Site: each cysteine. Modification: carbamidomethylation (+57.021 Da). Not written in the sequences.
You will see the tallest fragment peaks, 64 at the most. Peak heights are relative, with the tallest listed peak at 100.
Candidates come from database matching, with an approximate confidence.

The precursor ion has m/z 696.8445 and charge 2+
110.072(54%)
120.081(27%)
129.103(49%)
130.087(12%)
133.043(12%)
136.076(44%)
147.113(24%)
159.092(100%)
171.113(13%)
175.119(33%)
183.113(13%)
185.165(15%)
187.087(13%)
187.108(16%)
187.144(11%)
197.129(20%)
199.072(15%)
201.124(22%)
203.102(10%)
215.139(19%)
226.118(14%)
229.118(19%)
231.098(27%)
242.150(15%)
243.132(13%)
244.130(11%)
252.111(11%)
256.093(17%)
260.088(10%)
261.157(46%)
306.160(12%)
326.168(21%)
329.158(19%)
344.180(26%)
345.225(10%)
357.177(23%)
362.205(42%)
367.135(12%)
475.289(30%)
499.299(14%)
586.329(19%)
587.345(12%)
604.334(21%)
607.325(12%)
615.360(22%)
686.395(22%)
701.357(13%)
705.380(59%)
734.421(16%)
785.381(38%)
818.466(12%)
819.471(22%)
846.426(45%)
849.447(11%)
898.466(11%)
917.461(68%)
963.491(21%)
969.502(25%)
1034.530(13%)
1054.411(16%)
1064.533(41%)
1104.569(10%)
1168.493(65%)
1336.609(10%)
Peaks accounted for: 175.12: y1 +R; 615.36: y6; 686.40: y7 +A; 846.43: y8 +C; 917.46: y9 +A; 1064.53: y10 +F; 329.16: b3 +AAW; 120.08: F immonium; 133.04: C(cam) immonium; 159.09: W immonium
Candidates:
1. AAWFACAGQLAAR [0.99]
Modified residues: only the fixed ones; Monoisotopic mass: 1391.6768 Da; Mass error: -1.7 ppm; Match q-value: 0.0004; Precursor neutral mass: 1391.674 Da

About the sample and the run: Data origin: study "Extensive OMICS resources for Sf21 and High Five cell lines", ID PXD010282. The study's record names Spodoptera frugiperda and Trichoplusia ni. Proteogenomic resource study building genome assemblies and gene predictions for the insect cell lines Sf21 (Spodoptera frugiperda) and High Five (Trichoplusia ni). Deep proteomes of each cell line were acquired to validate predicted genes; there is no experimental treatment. The sample: strain: Sf21; material: cells; extract: tryptic peptides, high pH reversed-phase prefractionated; method: MaxQuant Andromeda peak list, HCD FTMS. Peptides were produced with trypsin as the protease. Charge deconvolution was applied to those fragments whose charge was readable.